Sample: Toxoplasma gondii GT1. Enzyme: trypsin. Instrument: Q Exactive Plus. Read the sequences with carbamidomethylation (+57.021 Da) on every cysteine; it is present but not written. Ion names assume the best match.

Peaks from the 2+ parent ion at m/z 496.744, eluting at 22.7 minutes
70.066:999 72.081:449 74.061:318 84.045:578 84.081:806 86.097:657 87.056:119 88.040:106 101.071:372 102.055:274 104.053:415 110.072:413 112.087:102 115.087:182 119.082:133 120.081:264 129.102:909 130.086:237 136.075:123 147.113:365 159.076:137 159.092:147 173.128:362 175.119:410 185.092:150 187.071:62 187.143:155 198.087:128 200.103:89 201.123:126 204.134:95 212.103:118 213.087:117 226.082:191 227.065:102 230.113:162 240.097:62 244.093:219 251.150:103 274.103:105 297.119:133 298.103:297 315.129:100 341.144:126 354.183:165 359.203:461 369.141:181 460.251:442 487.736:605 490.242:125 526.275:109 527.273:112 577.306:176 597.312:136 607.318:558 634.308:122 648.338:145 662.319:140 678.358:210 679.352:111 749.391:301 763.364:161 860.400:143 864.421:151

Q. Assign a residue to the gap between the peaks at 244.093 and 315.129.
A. Gap: 71.036 | Match: alanine (A) | Residue mass: 71.037

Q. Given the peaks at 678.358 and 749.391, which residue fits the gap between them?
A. The difference is 71.033, which corresponds to alanine (A), residue mass 71.037.

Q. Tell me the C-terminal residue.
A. It is arginine (R).

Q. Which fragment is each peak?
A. 70.066 -> immonium P, 487.736 -> p-18^2+, 84.045 -> immonium Q-17, 607.318 -> y5, 359.203 -> y3, 460.251 -> y4, 175.119 -> y1, 101.071 -> a1, 74.061 -> immonium T, 749.391 -> y7, 298.103 -> b3-17, 120.081 -> immonium F, 244.093 -> b2, 678.358 -> y6, 226.082 -> b2-18, 369.141 -> b4-17, 864.421 -> y8, 297.119 -> b3-18, 88.040 -> immonium D, 112.087 -> immonium R-17, 227.065 -> b2-17, 315.129 -> b3

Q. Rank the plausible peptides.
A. QDAAFTPSR
Confidence: 0.99
Lower-ranked matches: none in contention

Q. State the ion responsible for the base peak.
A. Identity of m/z 70.066: immonium P - the immonium ion of proline.

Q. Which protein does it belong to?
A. Actin like protein ALP2a (TGGT1_258050, S7WER0), residues 375 to 383.

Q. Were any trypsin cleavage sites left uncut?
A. Zero.